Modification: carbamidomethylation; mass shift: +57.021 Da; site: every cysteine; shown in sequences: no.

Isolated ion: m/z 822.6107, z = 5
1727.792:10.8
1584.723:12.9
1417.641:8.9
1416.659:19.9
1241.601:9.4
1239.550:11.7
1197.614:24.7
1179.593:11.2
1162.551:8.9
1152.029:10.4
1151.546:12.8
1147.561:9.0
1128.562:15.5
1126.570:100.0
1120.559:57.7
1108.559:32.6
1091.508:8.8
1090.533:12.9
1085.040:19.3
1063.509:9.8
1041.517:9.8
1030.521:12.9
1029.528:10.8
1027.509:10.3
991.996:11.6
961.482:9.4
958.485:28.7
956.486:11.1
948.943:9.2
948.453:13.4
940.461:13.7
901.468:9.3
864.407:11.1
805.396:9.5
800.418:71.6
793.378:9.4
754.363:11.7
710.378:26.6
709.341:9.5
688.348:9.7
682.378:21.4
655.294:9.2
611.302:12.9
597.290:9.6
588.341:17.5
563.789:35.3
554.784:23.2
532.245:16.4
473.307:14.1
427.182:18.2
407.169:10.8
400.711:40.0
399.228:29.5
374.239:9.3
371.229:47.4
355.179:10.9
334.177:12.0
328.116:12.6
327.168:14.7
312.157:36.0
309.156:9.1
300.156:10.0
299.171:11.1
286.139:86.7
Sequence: VEGLPDVPTFGEMGLKEPNDPAWYGLVAPAGTPDDVINK
Estimated confidence: 90%
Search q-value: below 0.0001
From protein: Extra-cytoplasmic Solute Receptor protein (bug, Q1LR19)
Observed mass: 4108.017 Da
Order not shown by the fragments: V1-G3, P5-D6, P8-E12, M13-D20, P21-A22, W23-V27, P33-D34, I37-K39
Fragment ions: 286.139 b3; 300.156 int(EGL); 312.157 int(PDV); 327.168 int(PAGT); 328.116 int(PDD); 334.177 int(YGL); 355.179 int(PAW); 371.229 a4; 374.239 y3; 399.228 b4; 400.711 y7++; 407.169 int(WYG); 427.182 int(PDDV); 473.307 y4; 554.784 y11-H2O++; 563.789 y11++; 588.341 y5; 611.302 b6; 682.378 a7; 688.348 int(PAWYGL); 710.378 b7; 800.418 y7; 901.468 y8; 940.461 y9-H2O; 958.485 y9; 1029.528 y10; 1041.517 y20-NH3++; 1063.509 b20++; 1108.559 y11-H2O; 1126.570 y11; 1147.561 b22++; 1179.593 y12-H2O; 1197.614 y12; 1241.601 b12

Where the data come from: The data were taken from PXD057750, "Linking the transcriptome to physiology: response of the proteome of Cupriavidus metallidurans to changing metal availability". The material is from Cupriavidus metallidurans CH34. Conditions of this sample: medium: Tris-buffered mineral salt medium with sodium gluconate. Proteins were proteolysed with trypsin. Fragment spectra were generated by HCD and measured on Orbitrap Exploris 480.